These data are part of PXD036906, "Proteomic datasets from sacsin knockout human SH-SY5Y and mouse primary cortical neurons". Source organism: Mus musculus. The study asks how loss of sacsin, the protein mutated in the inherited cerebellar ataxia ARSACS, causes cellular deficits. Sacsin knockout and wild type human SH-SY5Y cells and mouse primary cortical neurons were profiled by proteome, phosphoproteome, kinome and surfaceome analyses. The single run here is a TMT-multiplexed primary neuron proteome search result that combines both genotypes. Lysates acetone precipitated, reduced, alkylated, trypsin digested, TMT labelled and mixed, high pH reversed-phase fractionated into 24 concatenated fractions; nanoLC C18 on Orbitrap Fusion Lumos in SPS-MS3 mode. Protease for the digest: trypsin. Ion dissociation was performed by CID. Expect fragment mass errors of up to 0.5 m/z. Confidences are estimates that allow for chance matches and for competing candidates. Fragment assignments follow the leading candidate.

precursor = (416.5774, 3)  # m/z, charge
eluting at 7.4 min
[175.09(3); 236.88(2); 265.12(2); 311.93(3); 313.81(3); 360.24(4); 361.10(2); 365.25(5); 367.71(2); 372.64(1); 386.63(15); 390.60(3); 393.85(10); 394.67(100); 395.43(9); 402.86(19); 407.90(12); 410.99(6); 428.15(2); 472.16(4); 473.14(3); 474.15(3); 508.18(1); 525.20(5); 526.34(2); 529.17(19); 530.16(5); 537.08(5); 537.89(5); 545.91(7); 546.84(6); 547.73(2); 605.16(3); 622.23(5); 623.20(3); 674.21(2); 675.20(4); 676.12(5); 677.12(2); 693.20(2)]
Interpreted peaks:
175.09: y1 +R
428.15: y3 +PR
525.20: y4 +P
622.23: y5 +P
360.24: y6++ +P
472.16: b3 +[TMT6plex]-GGQ
529.17: b4 +G
526.34: y4 isotope
530.16: b4 isotope
Ranked matches:
1) [TMT6plex]-GGQGPPPPRR - 99%
Modifications: a TMT 6/10/11-plex tag on the N-terminus | Error: +0.5 ppm | Matched intensity: 17% | Bonds covered: 6 of 9 | Protein match: Protein PRRC2A (Prrc2a, Q7TSC1) | Observed mass: 1246.710 Da | Order not shown by the fragments: G1-Q3, P8-R9